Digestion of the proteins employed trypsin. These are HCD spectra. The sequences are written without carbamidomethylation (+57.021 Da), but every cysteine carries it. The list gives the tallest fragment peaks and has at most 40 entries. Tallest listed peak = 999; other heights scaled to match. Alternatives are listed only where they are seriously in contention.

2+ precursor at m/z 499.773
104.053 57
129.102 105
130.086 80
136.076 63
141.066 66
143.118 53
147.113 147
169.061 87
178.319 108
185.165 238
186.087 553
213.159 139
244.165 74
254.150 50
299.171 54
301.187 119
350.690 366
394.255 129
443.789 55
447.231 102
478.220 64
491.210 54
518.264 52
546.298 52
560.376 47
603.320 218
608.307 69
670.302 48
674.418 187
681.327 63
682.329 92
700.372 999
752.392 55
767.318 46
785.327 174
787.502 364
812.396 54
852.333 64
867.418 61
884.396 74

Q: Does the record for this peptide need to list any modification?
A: No modification to report.

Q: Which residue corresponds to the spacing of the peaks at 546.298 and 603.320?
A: gap=57.022; residue=glycine (G); residue mass=57.021

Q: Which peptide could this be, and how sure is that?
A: ANLPGVANSR (0.99)

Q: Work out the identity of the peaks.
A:
| m/z | ion |
|---|---|
| 447.231 | y4 |
| 546.298 | y5 |
| 603.320 | y6 |
| 700.372 | y7 |
| 350.690 | y7++ |
| 186.087 | b2 |
| 299.171 | b3 |
| 169.061 | b2-NH3 |
| 254.150 | int PGV |

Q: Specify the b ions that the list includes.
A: b2 and b3.

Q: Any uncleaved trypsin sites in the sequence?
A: No site was missed.